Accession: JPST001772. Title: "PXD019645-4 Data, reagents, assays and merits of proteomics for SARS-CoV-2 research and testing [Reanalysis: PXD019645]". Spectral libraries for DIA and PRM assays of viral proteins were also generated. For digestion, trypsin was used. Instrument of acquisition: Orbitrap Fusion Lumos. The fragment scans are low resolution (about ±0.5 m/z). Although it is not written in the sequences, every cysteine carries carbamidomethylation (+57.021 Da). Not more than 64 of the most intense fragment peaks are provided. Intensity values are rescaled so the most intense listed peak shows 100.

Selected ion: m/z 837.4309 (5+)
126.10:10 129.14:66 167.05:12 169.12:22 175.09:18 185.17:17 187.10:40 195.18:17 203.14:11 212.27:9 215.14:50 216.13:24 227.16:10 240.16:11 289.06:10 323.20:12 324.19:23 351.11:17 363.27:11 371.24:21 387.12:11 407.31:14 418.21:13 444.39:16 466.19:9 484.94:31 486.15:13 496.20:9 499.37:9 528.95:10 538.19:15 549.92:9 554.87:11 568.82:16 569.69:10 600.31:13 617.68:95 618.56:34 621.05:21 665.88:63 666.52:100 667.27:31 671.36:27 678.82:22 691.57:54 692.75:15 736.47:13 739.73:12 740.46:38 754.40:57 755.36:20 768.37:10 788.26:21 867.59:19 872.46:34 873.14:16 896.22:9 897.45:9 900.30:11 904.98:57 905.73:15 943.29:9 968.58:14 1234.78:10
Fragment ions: y1 (175.09) | a2 (187.10) | b2 (215.14) | y3 (371.24) | y9^2 (484.94) | y4 (499.37) | y11^2 (568.82) | y5 (600.31) | y12^2 (617.68) | y13^2 (665.88) | y6 (671.36) | y24^3 (872.46) | y25^3 (904.98) | y9 (968.58)
Suggested sequence: VDSDSSKPPETLTDPPGVCQEKVEEKPPPAPSIATKPVR
P(correct): 90%
Elemental formula: C181H296N48O63S
Mass error: +0.6 ppm
Intensity explained: 33%
Cleavages seen: 12 of 38
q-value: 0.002
Neutral mass: 4182.118 Da
Stretches of unproven order: V1-D2, S3-D14, P16-K26, P29-A30, P31-I33, P37-V38